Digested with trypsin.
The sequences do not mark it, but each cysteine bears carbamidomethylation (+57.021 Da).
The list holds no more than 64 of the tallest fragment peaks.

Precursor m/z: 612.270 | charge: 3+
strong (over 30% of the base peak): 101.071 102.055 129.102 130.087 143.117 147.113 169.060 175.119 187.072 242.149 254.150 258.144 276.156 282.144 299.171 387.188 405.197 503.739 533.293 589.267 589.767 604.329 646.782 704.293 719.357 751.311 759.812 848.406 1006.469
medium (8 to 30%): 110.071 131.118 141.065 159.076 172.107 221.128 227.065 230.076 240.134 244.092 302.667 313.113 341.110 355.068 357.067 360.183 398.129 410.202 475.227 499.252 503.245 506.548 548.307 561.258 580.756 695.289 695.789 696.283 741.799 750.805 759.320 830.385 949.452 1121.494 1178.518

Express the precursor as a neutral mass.
1833.788 Da [(m/z − 1.00728) × 3].

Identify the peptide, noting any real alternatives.
EGLQDNGDGTEN[Deamidated]AKEEK
Confidence in the match: confident

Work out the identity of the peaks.
immonium Q 101.071 | a1 102.055 | y1-H2O 129.102 | y1-NH3 130.087 | y1 147.113 | a2 159.076 | b2-H2O 169.060 | b2 187.072 | internal-DN 230.076 | internal-LQ 242.149 | internal-QD 244.092 | y2-H2O 258.144 | y2 276.156 | b3-H2O 282.144 | internal-GLQ 299.171 | y5++ 302.667 | y6++ 360.183 | y3-H2O 387.188 | y3 405.197 | b4-H2O 410.202 | y8++ 475.227 | y9++ 503.739 | y4 533.293 | y10++ 561.258 | y11-H2O++ 580.756 | y11++ 589.767 | y5 604.329 | y12++ 646.782 | y13-H2O++ 695.289 | y13-NH3++ 695.789 | y13++ 704.293 | y6 719.357 | y14-H2O++ 759.320 | y14-NH3++ 759.812 | y7-H2O 830.385 | y7 848.406 | y8 949.452 | y9 1006.469 | y10 1121.494 | y11 1178.518

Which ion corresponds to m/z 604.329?
The ion y5 gives the peak at m/z 604.329; it corresponds to the last 5 residues (AKEEK), charge 1+.

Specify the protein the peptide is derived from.
Solute carrier organic anion transporter family member 1A4 (Slco1a4, Q9EP96), residues 273 to 289; it is shared, with other genes numbering 2.